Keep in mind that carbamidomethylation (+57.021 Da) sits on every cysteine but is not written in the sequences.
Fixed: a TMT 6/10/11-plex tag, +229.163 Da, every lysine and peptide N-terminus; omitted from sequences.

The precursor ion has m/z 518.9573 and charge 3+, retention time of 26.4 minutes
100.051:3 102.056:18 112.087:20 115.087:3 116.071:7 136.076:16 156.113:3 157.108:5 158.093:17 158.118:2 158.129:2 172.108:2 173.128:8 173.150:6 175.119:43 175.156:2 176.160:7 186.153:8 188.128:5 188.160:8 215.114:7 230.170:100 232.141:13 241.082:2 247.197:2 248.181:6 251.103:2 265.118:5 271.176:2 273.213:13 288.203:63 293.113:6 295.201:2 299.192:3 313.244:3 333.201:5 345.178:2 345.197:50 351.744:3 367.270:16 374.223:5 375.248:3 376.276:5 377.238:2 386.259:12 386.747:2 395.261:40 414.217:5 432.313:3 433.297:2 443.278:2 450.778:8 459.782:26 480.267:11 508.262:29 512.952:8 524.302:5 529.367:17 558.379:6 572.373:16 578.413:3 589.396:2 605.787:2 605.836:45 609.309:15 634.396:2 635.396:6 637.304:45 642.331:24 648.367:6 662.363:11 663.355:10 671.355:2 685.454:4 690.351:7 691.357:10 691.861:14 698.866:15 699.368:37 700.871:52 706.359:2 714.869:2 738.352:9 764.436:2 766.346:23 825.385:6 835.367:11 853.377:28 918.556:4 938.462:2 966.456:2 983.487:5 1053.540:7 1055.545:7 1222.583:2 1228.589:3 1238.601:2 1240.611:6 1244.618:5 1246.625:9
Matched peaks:
175.119 → y1 +R
232.141 → y2 +G
589.396 → y3 +K
295.201 → y3(2+)
351.744 → y4(2+) +I
395.261 → y5(2+) +S
918.556 → y6 +E
459.782 → y6(2+)
524.302 → y7(2+) +E
605.836 → y8(2+) +Y
345.197 → b1 +D
508.262 → b2 +Y
637.304 → b3 +E
766.346 → b4 +E
853.377 → b5 +S
966.456 → b6 +I
662.363 → b7(2+) +K
157.108 → y1-18
158.093 → y1-17
215.114 → y2-17
572.373 → y3-17
685.454 → y4-17
386.259 → y5-18(2+)
386.747 → y5-17(2+)
450.778 → y6-18(2+)
835.367 → b5-18
480.267 → a2
609.309 → a3
738.352 → a4
825.385 → a5
938.462 → a6
512.952 → precursor-18(3+)
265.118 → int. YE-28
293.113 → int. YE
558.379 → int. SIK
102.056 → imm E
112.087 → imm R-17
136.076 → imm Y
230.170 → intact tag
Proposed peptides:
#1 DYEESIKGR: high
Modifications: only the fixed ones | Calculated monoisotopic mass: 1553.8455 Da | Precursor error: +2.9 ppm | Explained intensity: 59% | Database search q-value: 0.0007 | Protein match: Nebulin (Neb, A0A571BF58) | Species: Mus musculus

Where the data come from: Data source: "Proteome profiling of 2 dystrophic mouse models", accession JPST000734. Sample organism: Mus musculus. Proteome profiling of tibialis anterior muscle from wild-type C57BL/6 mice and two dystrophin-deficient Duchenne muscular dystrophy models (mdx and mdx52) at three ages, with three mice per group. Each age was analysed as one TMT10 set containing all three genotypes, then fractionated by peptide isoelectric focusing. Sample details: strain: C57BL/6 background; material: tibialis anterior muscle; health: mixed: healthy and Duchenne muscular dystrophy models; time: 16 weeks of age; multiplexed genotypes: wild type, mdx, mdx52 (3 mice each); fraction: IEF fraction 62. Digested with trypsin. Which instrument and fragmentation? Q Exactive and HCD.